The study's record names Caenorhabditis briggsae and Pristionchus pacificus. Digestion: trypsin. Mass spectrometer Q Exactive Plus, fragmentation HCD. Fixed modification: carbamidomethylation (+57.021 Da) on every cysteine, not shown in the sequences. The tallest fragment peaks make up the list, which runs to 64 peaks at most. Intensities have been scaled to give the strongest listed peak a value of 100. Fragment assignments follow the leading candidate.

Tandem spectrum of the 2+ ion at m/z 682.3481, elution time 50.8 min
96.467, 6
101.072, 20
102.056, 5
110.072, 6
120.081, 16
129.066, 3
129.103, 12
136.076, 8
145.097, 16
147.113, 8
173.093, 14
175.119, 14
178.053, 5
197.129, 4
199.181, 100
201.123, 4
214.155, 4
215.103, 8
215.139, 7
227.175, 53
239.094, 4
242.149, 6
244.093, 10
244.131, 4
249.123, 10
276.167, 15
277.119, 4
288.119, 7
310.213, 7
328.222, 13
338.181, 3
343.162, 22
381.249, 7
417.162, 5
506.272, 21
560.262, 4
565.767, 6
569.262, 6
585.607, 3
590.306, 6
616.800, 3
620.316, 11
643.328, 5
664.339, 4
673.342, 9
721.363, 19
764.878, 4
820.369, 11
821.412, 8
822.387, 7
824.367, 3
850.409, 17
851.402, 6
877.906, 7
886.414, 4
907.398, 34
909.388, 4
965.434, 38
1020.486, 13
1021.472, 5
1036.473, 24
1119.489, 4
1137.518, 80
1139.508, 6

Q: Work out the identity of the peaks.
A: 175.119 -> y1 | 338.181 -> y2 | 506.272 -> y4 | 620.316 -> y5 | 721.363 -> y6 | 850.409 -> y7 | 965.434 -> y8 | 1036.473 -> y9 | 1137.518 -> y10 | 569.262 -> y10^2 | 227.175 -> b2 | 328.222 -> b3 | 643.328 -> b6 | 560.262 -> y10-H2O^2 | 616.800 -> y11-H2O^2 | 310.213 -> b3-H2O | 381.249 -> b4-H2O | 199.181 -> a2 | 673.342 -> precursor-H2O^2 | 145.097 -> internal TA-CO | 173.093 -> internal TA | 197.129 -> internal IT-H2O | 215.139 -> internal IT | 288.119 -> internal TAD | 417.162 -> internal TADE | 102.056 -> immonium E | 136.076 -> immonium Y

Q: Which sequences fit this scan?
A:
- LITADETNPAYR	0.99

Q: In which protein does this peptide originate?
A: ER membrane protein complex subunit 2 (WBGene00113426, A0A2A6CZF7, Pristionchus pacificus), residues 114 to 125.

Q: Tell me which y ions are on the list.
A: y1, y2, y4, y5, y6, y7, y8, y9 and y10.

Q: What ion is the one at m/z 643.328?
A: The peak at m/z 643.328 is the ion b6, which here means the first 6 residues (LITADE), charge 1+.